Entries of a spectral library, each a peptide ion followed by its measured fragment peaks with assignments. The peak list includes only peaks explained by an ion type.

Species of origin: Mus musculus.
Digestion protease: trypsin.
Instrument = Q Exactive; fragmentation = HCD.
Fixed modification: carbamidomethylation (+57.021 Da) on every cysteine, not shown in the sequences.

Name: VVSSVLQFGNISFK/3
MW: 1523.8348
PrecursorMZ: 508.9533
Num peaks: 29
120.0804 100 F immonium
129.1016 26 y1-H2O
130.0857 17 y1-NH3
147.1119 25 y1
159.1123 4 internal VS-CO
171.1484 48 a2
187.1071 7 internal VS
199.1431 27 b2
201.1227 5 internal IS
228.1343 4 internal NI
242.1485 14 internal LQ
256.1277 41 internal VSS-H2O
274.1387 21 internal VSS
294.1800 15 y2
319.1398 13 internal FGN
355.1967 36 b4-H2O
373.2046 16 b4
381.2112 44 y3
387.2188 5 internal SSVL
454.2631 19 b5-H2O
461.7418 6 y8-H2O²⁺
472.2720 17 b5
494.2945 6 y4
608.3345 10 y5
665.3584 48 y6
812.4254 55 y7
923.4569 18 y8-NH3
940.4740 13 y8
1053.5579 5 y9
Confidence: secure, 99%

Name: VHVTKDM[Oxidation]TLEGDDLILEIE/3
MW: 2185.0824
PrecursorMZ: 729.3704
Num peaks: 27
197.1277 19 internal TL-H2O
199.1796 10 internal LI-CO
201.1221 6 internal VT
215.1384 37 internal TL
227.1750 6 internal LI
237.1337 76 b2
243.1329 67 y2-H2O
261.1435 83 y2
336.2023 45 b3
356.2182 11 internal ILE
437.2505 17 b4
565.3463 6 b5
585.7950 6 b10²⁺
671.8176 11 b12²⁺
720.3237 20 b13-H2O²⁺
776.8643 21 b14-H2O²⁺
785.8715 100 b14²⁺
827.4059 6 b7
833.4083 9 b15-H2O²⁺
842.4120 29 b15²⁺
842.9114 35 b15²⁺ M+1
898.9570 11 b16²⁺
928.4482 6 b8
1041.5332 13 b9
1170.5728 14 b10
1457.6591 10 b13
1570.7363 11 b14
Confidence: secure, 99%

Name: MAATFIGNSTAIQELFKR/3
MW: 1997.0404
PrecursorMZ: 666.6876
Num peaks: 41
155.0805 8 internal AT-H2O
173.0912 16 internal AT
175.0892 100 a2
175.1181 42 y1
203.0837 84 b2
221.1269 30 internal TF-CO
226.1172 17 internal AAT-H2O
233.1635 31 internal FI-CO
244.1279 11 internal AAT
249.1218 30 internal TF
259.1048 8 internal GNS
261.1593 13 internal FI
274.1207 45 b3
285.1549 8 internal IGN
302.1487 30 internal ATF-H2O
303.2114 13 y2
320.1604 10 internal ATF
357.1577 11 b4-H2O
375.1659 13 b4
450.2793 25 y3
504.2284 9 b5-H2O
563.3656 29 y4
596.8365 12 y10²⁺
653.8578 10 y11²⁺
673.8598 10 y12-NH3²⁺
682.3671 44 y12²⁺
692.4069 36 y5
738.9080 32 y13²⁺
803.4417 14 y6-NH3
812.4424 22 y14²⁺
820.4620 84 y6
862.9663 8 y15²⁺
898.4907 8 y16²⁺
933.5477 57 y7
1004.5833 55 y8
1105.6295 43 y9
1192.6605 40 y10
1306.7097 22 y11
1346.7003 16 y12-NH3
1363.7252 87 y12
1476.8033 17 y13
Confidence: secure, 99%